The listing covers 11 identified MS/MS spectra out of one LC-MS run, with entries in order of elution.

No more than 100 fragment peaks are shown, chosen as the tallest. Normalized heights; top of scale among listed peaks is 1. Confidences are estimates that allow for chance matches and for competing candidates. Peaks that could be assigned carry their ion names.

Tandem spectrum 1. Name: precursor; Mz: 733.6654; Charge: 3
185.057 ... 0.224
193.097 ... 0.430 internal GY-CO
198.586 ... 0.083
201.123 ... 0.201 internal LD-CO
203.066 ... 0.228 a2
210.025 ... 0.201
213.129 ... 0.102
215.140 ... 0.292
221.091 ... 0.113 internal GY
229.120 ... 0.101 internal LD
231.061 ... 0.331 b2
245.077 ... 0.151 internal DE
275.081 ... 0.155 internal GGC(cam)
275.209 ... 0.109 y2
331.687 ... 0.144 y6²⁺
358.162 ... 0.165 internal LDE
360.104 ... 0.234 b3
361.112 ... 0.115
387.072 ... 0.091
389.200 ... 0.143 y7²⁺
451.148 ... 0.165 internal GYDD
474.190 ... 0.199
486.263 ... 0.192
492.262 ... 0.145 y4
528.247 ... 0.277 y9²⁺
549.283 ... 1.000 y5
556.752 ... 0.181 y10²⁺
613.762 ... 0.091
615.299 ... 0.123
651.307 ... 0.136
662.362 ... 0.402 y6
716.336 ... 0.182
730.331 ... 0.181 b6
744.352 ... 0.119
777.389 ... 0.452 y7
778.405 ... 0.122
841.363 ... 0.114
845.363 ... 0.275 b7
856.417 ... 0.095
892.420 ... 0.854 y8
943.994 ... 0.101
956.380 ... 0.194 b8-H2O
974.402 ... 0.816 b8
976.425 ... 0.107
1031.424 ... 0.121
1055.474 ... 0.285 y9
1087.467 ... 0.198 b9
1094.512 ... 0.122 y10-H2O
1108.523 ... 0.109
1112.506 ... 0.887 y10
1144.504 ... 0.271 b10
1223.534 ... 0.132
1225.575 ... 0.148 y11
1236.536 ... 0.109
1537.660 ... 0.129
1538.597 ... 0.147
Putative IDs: {"DDEEKLDEIGYDDIGGC(cam)KK": "very strong, 99%"}
Mods: carbamidomethylation on C17

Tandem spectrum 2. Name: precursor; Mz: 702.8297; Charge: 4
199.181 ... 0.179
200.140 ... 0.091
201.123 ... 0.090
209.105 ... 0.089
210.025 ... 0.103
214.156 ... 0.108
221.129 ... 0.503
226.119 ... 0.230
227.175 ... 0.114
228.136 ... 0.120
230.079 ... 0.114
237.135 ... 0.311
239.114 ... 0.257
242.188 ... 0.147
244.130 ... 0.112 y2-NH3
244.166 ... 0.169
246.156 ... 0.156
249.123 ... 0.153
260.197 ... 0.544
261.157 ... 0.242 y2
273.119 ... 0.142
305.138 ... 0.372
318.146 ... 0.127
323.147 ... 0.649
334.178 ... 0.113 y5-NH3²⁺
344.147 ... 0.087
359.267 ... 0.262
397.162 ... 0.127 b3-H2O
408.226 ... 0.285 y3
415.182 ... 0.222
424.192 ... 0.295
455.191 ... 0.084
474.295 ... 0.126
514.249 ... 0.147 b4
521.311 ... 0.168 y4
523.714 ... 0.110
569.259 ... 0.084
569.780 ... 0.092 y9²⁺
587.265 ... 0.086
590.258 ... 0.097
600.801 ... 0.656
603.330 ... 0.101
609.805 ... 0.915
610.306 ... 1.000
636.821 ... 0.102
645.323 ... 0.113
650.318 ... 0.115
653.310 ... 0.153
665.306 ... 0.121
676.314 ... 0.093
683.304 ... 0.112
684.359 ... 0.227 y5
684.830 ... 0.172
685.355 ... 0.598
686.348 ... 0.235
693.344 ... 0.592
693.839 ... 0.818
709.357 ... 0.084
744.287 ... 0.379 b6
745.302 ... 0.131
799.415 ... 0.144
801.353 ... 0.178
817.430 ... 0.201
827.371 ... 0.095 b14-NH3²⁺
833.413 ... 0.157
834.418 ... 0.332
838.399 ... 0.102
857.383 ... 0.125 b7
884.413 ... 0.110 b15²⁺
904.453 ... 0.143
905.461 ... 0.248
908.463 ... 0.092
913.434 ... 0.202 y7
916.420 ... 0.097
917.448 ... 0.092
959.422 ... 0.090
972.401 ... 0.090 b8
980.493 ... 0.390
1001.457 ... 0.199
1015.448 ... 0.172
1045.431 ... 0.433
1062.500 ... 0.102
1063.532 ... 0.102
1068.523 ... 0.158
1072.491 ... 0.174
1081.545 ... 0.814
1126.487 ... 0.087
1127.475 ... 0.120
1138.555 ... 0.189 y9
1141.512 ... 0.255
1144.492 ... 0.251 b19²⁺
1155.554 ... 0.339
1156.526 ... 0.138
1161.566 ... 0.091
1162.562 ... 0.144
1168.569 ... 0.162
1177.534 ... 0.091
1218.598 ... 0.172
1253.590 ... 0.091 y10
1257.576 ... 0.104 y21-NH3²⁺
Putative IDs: {"YNHVDDIDNNNLKDPQNDYIFNK": "strong, 90%"}
Mods: none
Probably co-isolated: NAHTYDVEDVLK, charge 2, m/z 702.35; its peaks: 260.197 = y2; 323.147 = b3; 359.267 = y3; 424.192 = b4; 474.295 = y4; 801.353 = b7; 817.430 = y7; 980.493 = y8; 1045.431 = b9; 1081.545 = y9; 1218.598 = y10

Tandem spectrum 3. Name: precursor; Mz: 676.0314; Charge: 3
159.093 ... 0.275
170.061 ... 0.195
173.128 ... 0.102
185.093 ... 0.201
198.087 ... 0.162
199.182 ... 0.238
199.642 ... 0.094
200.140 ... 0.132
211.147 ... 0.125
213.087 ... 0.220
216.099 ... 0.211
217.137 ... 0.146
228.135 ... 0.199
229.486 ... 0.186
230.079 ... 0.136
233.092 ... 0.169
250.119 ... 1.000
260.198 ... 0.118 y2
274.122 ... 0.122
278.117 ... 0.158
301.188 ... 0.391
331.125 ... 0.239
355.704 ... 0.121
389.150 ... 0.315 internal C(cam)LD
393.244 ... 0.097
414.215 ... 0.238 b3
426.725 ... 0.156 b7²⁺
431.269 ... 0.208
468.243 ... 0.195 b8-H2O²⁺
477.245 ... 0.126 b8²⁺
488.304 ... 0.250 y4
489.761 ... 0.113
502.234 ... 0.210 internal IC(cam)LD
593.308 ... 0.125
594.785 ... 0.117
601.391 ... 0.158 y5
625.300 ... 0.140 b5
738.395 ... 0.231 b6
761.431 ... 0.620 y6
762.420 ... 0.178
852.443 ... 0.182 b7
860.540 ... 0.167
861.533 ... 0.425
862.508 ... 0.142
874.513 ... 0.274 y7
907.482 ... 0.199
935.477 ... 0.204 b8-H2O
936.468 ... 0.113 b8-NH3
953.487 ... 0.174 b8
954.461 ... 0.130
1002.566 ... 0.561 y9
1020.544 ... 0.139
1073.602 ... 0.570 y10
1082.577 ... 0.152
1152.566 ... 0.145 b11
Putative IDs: {"IYHPNINTAGAIC(cam)LDILK": "very strong, 99%"}
Mods: carbamidomethylation on C13

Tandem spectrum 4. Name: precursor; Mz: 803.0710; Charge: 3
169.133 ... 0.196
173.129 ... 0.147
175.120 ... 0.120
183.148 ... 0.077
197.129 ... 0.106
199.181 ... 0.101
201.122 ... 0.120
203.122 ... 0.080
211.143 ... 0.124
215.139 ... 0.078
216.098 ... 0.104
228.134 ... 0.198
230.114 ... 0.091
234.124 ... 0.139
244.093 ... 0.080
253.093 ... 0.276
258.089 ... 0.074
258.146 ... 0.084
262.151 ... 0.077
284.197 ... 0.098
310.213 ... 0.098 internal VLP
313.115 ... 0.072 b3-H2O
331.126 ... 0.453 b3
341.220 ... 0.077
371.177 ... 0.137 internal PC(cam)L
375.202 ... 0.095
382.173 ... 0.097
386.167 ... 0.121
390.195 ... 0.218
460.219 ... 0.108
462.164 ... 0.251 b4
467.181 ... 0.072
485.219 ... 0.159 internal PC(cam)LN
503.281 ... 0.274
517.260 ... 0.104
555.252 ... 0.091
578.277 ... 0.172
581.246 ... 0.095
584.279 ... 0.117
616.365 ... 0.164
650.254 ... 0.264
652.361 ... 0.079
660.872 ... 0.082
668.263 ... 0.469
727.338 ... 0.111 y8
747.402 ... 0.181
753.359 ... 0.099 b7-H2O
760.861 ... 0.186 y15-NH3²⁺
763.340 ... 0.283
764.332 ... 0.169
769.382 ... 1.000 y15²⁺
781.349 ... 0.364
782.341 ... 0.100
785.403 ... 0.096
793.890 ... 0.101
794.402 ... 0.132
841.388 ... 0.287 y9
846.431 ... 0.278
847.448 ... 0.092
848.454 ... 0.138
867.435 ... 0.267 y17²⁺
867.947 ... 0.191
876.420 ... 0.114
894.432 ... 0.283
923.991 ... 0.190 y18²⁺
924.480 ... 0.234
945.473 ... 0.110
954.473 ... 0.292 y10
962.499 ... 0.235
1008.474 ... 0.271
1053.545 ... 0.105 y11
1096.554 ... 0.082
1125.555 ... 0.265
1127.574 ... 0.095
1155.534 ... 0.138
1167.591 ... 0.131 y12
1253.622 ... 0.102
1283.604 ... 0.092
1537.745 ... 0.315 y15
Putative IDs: {"SDQMVLPVPC(cam)LNVINGGSHAGNK": "strong, 90%"}
Mods: carbamidomethylation on C10

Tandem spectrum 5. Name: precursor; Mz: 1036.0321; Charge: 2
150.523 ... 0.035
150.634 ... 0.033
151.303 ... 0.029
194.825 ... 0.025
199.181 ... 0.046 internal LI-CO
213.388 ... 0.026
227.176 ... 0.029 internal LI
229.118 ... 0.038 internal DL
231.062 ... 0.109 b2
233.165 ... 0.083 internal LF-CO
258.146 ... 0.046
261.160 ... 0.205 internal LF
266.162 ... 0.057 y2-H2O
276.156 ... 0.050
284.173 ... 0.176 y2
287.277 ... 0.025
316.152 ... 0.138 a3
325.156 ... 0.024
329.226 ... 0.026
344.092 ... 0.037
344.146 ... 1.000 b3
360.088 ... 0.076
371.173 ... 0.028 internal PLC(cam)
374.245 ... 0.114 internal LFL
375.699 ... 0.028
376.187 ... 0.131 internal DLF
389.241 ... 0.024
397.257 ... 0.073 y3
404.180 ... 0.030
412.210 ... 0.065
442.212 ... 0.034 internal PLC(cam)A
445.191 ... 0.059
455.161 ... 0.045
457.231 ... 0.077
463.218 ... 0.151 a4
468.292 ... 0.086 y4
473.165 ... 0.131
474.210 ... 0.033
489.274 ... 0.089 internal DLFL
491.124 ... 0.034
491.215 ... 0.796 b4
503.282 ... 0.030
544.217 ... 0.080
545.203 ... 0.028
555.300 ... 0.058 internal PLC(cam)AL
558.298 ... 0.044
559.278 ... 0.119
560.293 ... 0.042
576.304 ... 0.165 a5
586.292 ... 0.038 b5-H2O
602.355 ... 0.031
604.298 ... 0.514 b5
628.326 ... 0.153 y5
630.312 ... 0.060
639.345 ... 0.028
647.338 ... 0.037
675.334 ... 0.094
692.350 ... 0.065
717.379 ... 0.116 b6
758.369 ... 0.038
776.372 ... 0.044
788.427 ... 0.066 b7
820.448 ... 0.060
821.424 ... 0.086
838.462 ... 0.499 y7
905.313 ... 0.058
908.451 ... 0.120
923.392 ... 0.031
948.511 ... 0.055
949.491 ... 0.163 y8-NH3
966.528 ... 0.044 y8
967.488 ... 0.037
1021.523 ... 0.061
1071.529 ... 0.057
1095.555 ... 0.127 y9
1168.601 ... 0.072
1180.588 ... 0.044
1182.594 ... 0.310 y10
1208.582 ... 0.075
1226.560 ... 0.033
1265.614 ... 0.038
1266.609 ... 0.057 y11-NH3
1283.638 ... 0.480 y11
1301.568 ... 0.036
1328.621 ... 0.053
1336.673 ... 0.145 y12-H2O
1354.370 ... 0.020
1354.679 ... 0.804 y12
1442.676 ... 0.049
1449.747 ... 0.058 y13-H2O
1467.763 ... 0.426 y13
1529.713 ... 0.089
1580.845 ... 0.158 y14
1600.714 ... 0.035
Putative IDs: {"DDLFLIATSEQPLC(cam)ALHK": "very strong, 99%"}
Mods: carbamidomethylation on C14

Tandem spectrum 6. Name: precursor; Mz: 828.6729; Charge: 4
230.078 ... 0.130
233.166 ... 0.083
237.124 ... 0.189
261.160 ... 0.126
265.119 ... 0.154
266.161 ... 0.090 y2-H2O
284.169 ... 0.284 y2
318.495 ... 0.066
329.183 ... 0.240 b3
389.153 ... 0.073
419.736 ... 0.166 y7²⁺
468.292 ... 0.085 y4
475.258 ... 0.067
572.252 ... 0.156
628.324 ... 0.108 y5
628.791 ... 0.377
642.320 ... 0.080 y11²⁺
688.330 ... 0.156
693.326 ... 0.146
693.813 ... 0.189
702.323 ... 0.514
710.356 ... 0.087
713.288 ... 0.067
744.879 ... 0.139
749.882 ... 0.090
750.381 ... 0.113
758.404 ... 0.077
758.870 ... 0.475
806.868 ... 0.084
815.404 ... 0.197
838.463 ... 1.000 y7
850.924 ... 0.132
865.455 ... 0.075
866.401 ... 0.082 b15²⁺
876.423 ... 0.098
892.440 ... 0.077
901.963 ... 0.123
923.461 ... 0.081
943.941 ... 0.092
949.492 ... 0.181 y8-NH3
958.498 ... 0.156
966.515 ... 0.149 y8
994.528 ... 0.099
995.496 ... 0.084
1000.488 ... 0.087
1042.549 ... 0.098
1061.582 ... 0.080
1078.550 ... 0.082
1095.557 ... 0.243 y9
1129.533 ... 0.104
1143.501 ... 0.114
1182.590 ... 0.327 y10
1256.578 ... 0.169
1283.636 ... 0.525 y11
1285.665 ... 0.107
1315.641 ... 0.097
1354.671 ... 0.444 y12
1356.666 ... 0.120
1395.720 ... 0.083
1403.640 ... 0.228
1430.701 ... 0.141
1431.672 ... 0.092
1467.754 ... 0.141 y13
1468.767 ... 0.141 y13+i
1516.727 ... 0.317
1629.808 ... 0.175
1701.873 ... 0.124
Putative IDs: {"TNIPSNEDLTRDDLFLIATSEQPLC(cam)ALHK": "strong, 90%"}
Mods: carbamidomethylation on C25

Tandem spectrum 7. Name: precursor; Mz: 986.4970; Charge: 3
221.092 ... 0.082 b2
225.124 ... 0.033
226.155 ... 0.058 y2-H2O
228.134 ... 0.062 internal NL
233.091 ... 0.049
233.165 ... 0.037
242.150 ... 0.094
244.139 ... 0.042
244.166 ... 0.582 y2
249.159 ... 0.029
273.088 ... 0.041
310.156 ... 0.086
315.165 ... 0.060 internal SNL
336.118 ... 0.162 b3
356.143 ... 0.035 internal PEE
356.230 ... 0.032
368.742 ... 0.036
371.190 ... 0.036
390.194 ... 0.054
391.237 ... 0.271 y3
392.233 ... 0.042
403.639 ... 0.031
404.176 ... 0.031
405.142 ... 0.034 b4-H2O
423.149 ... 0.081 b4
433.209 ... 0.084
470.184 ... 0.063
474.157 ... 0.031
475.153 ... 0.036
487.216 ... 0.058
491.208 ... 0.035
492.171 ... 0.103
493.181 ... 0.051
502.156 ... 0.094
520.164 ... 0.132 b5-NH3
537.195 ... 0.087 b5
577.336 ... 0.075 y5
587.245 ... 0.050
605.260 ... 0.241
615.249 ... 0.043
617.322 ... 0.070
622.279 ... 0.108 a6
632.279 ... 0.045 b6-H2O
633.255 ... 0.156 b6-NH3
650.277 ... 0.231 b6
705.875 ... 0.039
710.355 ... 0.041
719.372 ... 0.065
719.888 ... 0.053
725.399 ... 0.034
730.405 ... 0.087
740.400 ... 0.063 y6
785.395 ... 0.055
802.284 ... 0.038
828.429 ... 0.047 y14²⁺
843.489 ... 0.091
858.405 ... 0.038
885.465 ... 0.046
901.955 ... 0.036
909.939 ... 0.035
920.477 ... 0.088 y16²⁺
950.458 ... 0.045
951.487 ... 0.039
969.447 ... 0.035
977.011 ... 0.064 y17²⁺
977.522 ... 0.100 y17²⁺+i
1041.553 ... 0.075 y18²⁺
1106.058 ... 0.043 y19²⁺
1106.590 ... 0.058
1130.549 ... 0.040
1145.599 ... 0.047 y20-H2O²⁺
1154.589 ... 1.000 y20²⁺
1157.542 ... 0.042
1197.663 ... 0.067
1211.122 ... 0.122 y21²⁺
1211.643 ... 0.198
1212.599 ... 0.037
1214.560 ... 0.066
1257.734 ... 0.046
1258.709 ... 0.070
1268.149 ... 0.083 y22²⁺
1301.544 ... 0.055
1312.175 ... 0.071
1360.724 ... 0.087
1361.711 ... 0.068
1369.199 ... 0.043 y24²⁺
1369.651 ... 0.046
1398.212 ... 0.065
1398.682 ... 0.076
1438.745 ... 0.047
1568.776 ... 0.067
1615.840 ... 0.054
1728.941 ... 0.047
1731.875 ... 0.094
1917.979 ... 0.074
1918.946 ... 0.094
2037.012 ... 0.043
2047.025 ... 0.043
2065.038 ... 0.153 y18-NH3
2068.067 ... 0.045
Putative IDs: {"YGDSNLPEEIAIRPTSETIMYSVFPK": "very strong, 99%"}
Mods: none

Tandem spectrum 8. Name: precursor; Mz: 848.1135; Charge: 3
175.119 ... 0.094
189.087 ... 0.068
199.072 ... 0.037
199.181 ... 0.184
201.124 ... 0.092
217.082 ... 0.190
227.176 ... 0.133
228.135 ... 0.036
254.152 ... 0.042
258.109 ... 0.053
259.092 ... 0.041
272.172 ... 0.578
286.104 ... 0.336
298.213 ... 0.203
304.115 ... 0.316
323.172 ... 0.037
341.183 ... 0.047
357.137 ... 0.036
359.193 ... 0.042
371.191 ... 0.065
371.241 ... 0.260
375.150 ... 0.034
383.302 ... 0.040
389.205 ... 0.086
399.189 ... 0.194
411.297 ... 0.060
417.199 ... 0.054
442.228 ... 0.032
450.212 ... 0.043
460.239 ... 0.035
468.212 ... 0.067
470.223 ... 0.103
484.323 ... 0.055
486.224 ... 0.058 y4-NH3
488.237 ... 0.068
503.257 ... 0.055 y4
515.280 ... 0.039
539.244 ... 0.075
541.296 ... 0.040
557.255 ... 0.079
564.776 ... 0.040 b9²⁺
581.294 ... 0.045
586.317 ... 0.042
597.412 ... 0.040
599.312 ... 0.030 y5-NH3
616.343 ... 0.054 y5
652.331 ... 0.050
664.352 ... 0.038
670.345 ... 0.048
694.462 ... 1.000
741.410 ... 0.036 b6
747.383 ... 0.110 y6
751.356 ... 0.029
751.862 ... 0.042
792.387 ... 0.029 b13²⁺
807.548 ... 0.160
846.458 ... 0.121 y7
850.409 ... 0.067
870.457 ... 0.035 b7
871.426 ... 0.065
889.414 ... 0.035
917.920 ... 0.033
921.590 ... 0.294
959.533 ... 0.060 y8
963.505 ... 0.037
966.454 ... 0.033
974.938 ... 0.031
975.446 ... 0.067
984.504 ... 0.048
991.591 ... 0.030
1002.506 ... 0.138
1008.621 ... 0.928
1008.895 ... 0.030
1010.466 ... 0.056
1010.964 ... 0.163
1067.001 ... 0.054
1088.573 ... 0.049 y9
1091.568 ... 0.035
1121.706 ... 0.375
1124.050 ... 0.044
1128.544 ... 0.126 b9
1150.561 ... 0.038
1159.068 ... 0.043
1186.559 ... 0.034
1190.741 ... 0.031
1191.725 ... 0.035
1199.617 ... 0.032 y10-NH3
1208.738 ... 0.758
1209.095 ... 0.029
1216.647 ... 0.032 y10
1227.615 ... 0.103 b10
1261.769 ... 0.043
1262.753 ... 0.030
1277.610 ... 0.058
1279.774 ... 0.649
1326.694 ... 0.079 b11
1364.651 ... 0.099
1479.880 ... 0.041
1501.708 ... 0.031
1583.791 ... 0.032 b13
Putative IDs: {"KIEEQIEEEVVQEIVMINNQK": "strong, 90%"}
Mods: none
Probably co-isolated: SESIASLSNIPLLVPR, charge 2, m/z 848.49; its peaks: 175.119 = y1; 217.082 = b2; 272.172 = y2; 304.115 = b3; 371.241 = y3; 417.199 = b4; 484.323 = y4; 488.237 = b5; 597.412 = y5; 694.462 = y6; 807.548 = y7; 921.590 = y8; 1002.506 = b10; 1008.621 = y9; 1121.706 = y10; 1208.738 = y11; 1279.774 = y12

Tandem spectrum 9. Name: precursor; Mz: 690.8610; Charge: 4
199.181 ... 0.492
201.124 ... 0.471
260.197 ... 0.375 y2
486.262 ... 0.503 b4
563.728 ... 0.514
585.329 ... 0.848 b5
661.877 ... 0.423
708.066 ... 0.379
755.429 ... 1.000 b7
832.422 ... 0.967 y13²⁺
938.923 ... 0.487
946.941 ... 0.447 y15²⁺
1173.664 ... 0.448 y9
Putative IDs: {"KDIEVVAINDPFMDLNHLC(cam)YLLK": "strong, 90%"}
Mods: carbamidomethylation on C19

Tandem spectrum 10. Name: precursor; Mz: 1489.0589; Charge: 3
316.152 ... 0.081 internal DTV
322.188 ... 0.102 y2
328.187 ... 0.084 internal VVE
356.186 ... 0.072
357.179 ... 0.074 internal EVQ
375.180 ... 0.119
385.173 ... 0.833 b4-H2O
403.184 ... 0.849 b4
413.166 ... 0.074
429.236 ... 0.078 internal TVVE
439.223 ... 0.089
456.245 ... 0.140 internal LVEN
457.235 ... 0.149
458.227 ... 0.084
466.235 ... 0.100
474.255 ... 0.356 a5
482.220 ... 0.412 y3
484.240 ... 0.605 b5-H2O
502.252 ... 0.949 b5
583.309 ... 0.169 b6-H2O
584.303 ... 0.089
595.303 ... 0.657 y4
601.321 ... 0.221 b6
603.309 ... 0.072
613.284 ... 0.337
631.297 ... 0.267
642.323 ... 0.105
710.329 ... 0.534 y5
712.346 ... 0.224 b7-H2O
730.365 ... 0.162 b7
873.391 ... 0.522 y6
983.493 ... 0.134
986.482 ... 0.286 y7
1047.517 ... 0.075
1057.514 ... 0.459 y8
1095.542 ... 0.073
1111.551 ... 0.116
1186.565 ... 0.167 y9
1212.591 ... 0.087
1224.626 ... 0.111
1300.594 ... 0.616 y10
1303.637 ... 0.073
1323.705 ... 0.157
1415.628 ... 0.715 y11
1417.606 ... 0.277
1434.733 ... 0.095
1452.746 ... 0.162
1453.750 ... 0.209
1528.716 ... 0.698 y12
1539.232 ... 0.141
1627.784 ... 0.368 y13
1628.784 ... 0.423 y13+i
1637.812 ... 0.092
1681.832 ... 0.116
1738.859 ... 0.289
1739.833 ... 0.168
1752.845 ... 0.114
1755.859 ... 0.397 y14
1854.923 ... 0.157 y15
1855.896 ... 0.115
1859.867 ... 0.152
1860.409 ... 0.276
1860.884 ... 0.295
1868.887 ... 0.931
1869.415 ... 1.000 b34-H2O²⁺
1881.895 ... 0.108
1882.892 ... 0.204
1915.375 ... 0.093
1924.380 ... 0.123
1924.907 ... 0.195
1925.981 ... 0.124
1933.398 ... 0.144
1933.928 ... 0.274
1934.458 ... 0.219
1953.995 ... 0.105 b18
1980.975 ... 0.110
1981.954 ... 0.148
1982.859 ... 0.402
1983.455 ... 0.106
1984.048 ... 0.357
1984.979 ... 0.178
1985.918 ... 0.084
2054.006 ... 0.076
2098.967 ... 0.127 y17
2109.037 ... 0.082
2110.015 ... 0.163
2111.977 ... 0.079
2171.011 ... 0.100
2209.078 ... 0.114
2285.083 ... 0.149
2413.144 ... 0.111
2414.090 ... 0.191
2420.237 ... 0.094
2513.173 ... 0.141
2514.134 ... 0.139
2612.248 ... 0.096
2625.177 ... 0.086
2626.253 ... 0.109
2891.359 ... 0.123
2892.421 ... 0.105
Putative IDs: {"VSDTVVEPYNATLSVHQLVENADEVQVIDNEALYDIC(cam)FR": "very strong, 99%"}
Mods: carbamidomethylation on C37

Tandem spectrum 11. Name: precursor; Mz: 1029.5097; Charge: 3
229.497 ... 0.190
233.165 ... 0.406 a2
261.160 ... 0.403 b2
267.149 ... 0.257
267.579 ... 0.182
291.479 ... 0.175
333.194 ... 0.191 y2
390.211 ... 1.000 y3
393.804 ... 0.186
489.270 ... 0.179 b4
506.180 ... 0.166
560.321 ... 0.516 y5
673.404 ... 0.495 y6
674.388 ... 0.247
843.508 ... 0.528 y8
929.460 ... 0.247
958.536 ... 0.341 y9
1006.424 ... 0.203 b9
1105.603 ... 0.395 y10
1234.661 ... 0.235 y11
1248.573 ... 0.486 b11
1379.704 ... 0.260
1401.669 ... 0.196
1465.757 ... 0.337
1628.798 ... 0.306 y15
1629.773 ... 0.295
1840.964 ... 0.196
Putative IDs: {"FIEVTDADDLEPIYSGSEFDGILGLGWK": "strong, 90%"}
Mods: none

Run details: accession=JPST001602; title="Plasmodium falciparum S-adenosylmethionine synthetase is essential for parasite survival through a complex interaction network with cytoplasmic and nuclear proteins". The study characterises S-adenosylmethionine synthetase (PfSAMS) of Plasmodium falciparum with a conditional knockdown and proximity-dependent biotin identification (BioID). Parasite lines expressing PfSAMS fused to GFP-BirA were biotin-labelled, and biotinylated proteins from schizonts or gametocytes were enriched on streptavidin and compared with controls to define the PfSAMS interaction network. Sample conditions: organism: Plasmodium falciparum; strain: NF54; extract: streptavidin pull-down of biotinylated proteins; method: nanoLC-MS/MS Orbitrap Exploris 480 DDA positive mode. Proteolysis was carried out with trypsin. Method used for fragmentation: HCD.